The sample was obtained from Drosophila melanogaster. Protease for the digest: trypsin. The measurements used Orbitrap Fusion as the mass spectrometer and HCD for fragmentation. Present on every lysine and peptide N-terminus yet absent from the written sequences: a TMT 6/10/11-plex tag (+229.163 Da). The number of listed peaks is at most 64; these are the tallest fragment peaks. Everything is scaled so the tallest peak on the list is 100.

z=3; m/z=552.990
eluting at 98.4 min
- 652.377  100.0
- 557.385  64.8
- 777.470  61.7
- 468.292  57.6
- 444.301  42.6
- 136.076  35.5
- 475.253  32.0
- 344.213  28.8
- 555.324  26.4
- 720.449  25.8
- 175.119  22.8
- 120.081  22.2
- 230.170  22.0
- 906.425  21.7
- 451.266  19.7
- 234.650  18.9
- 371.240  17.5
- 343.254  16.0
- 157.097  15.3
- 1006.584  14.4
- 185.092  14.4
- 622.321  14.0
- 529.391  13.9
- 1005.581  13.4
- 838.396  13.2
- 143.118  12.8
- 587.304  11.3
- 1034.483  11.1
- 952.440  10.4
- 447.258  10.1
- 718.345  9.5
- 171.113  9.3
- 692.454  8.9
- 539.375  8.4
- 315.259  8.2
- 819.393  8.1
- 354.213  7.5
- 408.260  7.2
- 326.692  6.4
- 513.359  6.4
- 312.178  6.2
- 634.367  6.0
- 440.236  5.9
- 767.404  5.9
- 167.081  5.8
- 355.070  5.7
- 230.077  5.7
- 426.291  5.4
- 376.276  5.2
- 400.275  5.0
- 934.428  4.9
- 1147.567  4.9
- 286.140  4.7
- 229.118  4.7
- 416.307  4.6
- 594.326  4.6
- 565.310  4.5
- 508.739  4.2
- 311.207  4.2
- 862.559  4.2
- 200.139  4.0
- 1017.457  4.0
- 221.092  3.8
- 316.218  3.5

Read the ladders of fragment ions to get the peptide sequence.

Precursor (3+) at m/z 552.990: neutral mass 1655.948 Da.

y series, C-terminal end first, starting from the mass of water plus a proton (19.018):
y1 175.119: +156.101 = R
y3 371.240: +196.121 = a gap that could be P + V
y4 468.292: +97.052 = P
y5 555.324: +87.032 = S
y6 652.377: +97.053 = P
y7 767.404: +115.027 = D
Last y -> MH+ (whole peptide): 889.55 = a gap that this step does not resolve

b series | from N-terminus | start H+ (1.007):
b1 343.254: +342.247 = L/I with the terminal +229.16
b2 444.301: +101.047 = T
b3 557.385: +113.084 = L/I
b4 720.449: +163.064 = Y
b5 777.470: +57.021 = G
b7 1005.581: +228.111 = a gap that could be D + L/I, or E + V, or M + P

Joining the ladders at b 777.470 and y 767.404: 113.09 = L/I

These singly charged ions give only part of the sequence: LTLYGLDPSP(196.121 Da)R. L = Leu or Ile.

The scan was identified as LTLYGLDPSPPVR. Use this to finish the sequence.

196.121 = PV (calculated 196.121)
The whole peptide comes to 1655.945 Da, against 1655.948 measured.

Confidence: 99%
Peak identities:
  136.076 Y immonium
  143.118 int GL-CO
  157.097 int PS-CO
  167.081 int PS-H2O
  171.113 int GL
  175.119 y1
  185.092 int PS
  221.092 int YG
  229.118 int LD
  230.170 whole tag
  234.650 y4++
  286.140 int GLD
  315.259 a1
  326.692 y6++
  343.254 b1
  354.213 y3-NH3
  371.240 y3
  416.307 a2
  426.291 b2-H2O
  444.301 b2
  447.258 int LYGL
  451.266 y4-NH3
  468.292 y4
  529.391 a3
  539.375 b3-H2O
  555.324 y5
  557.385 b3
  634.367 y6-H2O
  652.377 y6
  692.454 a4
  720.449 b4
  767.404 y7
  777.470 b5
  1005.581 b7
  1006.584 b7 M+1